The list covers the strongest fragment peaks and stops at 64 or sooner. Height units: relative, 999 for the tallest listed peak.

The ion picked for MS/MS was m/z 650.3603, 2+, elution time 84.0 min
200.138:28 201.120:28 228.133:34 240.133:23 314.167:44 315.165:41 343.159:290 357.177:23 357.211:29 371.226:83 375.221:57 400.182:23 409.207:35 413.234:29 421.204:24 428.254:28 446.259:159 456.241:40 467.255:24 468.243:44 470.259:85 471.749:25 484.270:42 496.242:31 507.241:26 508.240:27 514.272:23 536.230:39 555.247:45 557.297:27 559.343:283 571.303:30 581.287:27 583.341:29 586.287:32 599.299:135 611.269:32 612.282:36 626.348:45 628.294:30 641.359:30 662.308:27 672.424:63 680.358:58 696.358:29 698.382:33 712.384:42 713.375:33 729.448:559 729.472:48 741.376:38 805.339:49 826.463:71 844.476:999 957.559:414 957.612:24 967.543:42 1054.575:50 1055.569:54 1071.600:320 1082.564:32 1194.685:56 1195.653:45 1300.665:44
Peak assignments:
ion	m/z
y3 +EVK	375.22
y4 +A	446.26
y5 +I	559.34
y6 +I	672.42
y7 +G	729.45
y8 +D	844.48
y9 +L	957.56
y10 +N	1071.60
b3 +DLN	343.16
b4 +L	456.24
b6 +DG	628.29
b7 +I	741.38
y3-H2O	357.21
y4-H2O	428.25
y8-H2O	826.46
y10-NH3	1054.58
b6-NH3	611.27
a2	201.12
a3	315.17
a7	713.38
prec-H2O++	641.36
internal-LN-CO	200.14
internal-LN	228.13
internal-IAE	314.17
internal-NLDG	400.18
internal-IAEV	413.23
Interpretation: DLNLDGIIAEVK
Conf.: confident, 99%
Mods: none | Molecular formula: C57H98N14O20 | Explained intensity: 71% | Bond coverage: 8 of 11 | Precursor neutral mass: 1298.706 Da | Order not shown by the fragments: D1-L2, E10-K12

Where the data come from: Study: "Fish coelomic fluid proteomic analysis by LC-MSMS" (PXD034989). The peptides come from proteins digested with trypsin. Mass spectrometer: timsTOF Pro.